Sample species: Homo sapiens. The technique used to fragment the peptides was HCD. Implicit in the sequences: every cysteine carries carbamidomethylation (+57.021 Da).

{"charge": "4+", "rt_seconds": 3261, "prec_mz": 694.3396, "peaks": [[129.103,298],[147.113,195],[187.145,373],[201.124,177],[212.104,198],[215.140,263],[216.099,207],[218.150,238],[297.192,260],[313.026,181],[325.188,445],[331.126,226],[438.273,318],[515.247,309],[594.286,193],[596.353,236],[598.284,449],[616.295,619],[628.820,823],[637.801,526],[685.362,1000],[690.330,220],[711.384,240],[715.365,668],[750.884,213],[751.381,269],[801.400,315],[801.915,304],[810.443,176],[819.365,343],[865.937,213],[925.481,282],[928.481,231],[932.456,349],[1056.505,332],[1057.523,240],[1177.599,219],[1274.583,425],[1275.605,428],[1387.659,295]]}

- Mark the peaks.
  147.113 y1 +K; 218.150 y2 +A; 596.353 y5 +HQI; 711.384 y6 +D; 810.443 y7 +V; 925.481 y8 +D; 1056.505 y9 +M; 594.286 y10²⁺ +M; 801.400 y14²⁺; 515.247 b5; 616.295 b6 +T; 715.365 b7 +V; 1274.583 b13; 637.801 b13²⁺; 1387.659 b14 +I; 750.884 b15²⁺ +L; 129.103 y1-H2O; 201.124 y2-NH3; 598.284 b6-H2O; 187.145 int(TI-CO); 215.140 int(TI); 216.099 int(TN); 331.126 int(TND); 751.381 b15²⁺+i

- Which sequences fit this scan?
  KDGDVTVTNDGATILSMMDVDHQIAK
Assignment confidence: secure
Alternative assignments: -

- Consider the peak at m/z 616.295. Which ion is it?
  At m/z 616.295: b6, corresponding to the first 6 residues (KDGDVT), charge 1+.

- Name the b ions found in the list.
  b5, b6, b7, b13, b14 and b15.

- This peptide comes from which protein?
  T-complex protein 1 subunit epsilon (CCT5, P48643), residues 64 to 89.